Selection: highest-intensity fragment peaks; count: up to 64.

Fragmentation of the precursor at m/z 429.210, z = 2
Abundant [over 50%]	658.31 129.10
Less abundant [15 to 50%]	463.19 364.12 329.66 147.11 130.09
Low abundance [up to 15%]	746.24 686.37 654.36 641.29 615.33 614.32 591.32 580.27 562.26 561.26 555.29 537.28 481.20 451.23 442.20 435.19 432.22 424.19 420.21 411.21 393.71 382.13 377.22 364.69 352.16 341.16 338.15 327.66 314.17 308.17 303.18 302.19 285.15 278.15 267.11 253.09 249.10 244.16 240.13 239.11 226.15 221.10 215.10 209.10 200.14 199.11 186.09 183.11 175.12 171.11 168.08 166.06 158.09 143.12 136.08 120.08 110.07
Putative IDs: {"EHDVVMK": "99%"}
Mods: none | Monoisotopic mass: 856.4113 Da | Share of listed intensity explained: 51% | Cleavages seen: 6 of 6 | Taxon: Homo sapiens | Precursor neutral mass: 856.405 Da | Peptide ends: one end was not made by the enzyme
Identified fragments: 110.07: H immonium | 129.10: y1-H2O | 130.09: y1-NH3 | 147.11: y1 | 239.11: a2 | 249.10: b2-H2O | 267.11: b2 | 278.15: y2 | 314.17: int. DVV | 352.16: int. HDV | 364.12: b3-H2O | 364.69: y6²⁺ | 377.22: y3 | 382.13: b3 | 420.21: precursor-H2O²⁺ | 451.23: int. HDVV | 463.19: b4-H2O | 481.20: b4 | 562.26: b5-H2O | 580.27: b5 | 591.32: y5

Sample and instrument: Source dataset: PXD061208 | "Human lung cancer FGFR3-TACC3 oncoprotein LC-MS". organism=Homo sapiens. Recorded for this sample: strain: A549; material: cell lysate immunoprecipitate; genotype: FGFR3 overexpression; extract: anti-FLAG immunoprecipitation. Digestion protease: trypsin. The peptide ions were fragmented by HCD; the mass spectrometer was Orbitrap Exploris 480.